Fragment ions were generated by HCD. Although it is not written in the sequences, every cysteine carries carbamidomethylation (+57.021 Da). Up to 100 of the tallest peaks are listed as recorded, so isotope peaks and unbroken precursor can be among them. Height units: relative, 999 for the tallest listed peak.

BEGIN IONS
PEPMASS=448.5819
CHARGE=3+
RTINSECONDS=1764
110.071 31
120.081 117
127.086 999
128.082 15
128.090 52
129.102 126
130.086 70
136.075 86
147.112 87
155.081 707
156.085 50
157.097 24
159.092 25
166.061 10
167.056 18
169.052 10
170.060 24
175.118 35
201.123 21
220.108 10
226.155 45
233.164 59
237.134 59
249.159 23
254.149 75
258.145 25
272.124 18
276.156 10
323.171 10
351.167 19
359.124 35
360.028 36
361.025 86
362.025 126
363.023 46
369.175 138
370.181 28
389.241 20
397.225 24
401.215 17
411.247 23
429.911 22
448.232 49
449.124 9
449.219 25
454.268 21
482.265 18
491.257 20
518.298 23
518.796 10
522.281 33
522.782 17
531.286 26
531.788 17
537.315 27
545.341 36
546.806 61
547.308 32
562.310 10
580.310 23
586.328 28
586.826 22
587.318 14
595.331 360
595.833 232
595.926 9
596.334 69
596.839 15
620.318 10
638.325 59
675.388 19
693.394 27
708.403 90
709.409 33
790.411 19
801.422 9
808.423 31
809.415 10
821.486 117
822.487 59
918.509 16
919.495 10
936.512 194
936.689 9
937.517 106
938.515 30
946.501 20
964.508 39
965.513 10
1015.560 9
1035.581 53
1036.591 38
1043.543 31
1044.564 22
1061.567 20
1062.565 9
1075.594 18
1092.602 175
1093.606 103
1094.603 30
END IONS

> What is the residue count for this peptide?
12 amino acid residues.

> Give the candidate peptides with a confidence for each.
GPPGVDLYRLEK
Probability: 0.99

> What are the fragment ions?
127.086 a2, 155.081 b2, 595.331 y10^2, 595.833 y10^2 M+1, 936.512 y7, 1092.602 y9, 369.175 internal-PGVD, 129.102 y1-H2O, 821.486 y6, 937.517 y7 M+1, 1093.606 y9 M+1, 708.403 y5, 147.112 y1, 136.075 imm(Y), 254.149 internal-PGV, 130.086 y1-NH3, 596.334 y10^2 M+2, 546.806 y9^2, 822.487 y6 M+1, 1035.581 y8, 128.090 a2 M+1, 156.085 b2 M+1, 1036.591 y8 M+1, 545.341 y4, 709.409 y5 M+1, 547.308 y9^2 M+1, 938.515 y7 M+2, 1094.603 y9 M+2, 586.328 y10-H2O^2, 370.181 internal-PGVD M+1, 258.145 y2-H2O, 157.097 internal-GV, 397.225 y10^3, 518.298 y8^2, 411.247 y6^2, 586.826 y10-H2O^2 M+1, 389.241 y3, 272.124 internal-GVD, 918.509 y7-H2O, 596.839 y10^2 M+3, 518.796 y8^2 M+1, 919.495 y7-NH3, 276.156 y2